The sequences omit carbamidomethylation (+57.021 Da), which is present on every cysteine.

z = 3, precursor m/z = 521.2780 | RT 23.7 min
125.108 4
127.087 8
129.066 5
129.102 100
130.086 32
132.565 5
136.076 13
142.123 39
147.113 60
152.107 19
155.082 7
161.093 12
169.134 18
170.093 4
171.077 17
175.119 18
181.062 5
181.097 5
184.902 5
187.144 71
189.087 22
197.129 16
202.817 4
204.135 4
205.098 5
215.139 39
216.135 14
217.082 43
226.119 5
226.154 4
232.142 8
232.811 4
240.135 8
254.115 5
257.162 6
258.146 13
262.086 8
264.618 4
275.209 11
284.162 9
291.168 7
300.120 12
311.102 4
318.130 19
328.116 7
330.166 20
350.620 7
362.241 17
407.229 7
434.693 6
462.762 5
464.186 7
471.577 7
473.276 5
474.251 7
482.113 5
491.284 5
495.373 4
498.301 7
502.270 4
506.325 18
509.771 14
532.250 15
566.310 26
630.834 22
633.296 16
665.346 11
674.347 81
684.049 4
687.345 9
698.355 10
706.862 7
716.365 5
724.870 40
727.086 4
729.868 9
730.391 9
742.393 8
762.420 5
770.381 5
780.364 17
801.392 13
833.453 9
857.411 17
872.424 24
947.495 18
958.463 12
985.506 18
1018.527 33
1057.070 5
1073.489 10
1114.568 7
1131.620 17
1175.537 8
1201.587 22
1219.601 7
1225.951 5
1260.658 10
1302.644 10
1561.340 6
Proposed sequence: LTSELANARDESKK, probability 99%
Modifications: none
Explained intensity: 50%
Observed mass: 1560.812 Da
Stretches of unproven order: R9-D10
Interpreted peaks:
y1-H2O: 129.102
y12++: 674.347
a2: 187.144
y1: 147.113
y13++: 724.870
b2: 215.139
y9: 1018.527
y1-NH3: 130.086
y10++: 566.310
y11++: 630.834
int. SEL: 330.166
int. TSE: 318.130
y8: 947.495
y10: 1131.620
y3: 362.241
b2-H2O: 197.129
y9++: 509.771
int. TSE-H2O: 300.120
y2: 275.209
y12-H2O++: 665.346
y11: 1260.658
y7: 833.453
b3-H2O: 284.162
y8++: 474.251
y4-H2O: 473.276
y4: 491.284
y6: 762.420
y13-NH3++: 716.365

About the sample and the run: Derived from Homo sapiens. Sample conditions: clinical group: histologically normal; time: fetal; material: heart; extract: basic reversed-phase peptide fractionation; method: basic reversed-phase fractionation, LTQ Orbitrap Elite; fraction: 11. Ion dissociation was performed by HCD.